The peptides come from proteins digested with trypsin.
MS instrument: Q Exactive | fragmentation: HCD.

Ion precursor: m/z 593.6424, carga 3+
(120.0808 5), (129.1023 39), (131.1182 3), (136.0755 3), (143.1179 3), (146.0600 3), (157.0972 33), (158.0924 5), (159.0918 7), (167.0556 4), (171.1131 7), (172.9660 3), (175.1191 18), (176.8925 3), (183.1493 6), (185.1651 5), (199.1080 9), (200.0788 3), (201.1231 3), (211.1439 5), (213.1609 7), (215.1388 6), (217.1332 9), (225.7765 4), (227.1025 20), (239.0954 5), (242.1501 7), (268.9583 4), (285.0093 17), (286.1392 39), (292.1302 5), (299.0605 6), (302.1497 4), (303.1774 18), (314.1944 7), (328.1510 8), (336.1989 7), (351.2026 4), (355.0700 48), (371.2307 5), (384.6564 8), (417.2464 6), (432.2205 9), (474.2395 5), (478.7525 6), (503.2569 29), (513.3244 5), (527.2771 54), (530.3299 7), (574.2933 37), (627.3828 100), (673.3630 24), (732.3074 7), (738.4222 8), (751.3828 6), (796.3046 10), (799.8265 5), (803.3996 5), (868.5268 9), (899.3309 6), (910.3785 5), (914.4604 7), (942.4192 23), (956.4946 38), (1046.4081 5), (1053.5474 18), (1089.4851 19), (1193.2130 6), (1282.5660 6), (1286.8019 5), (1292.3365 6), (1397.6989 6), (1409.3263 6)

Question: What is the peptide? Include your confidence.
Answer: {"GVELPETPPWVAAEQR": "almost certain"}

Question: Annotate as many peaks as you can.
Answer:
- 129.1023: a2
- 143.1179: int VA-CO
- 157.0972: b2
- 158.0924: y1-NH3
- 159.0918: Imm-W
- 171.1131: int VA
- 175.1191: y1
- 183.1493: int LP-CO
- 199.1080: int TP
- 211.1439: int LP
- 227.1025: int PE
- 242.1501: int VAA
- 286.1392: b3
- 303.1774: y2
- 328.1510: int PET
- 432.2205: y3
- 478.7525: y8++
- 503.2569: y4
- 527.2771: y9++
- 574.2933: y5
- 673.3630: y6
- 803.3996: y14-NH3++
- 956.4946: y8
- 1053.5474: y9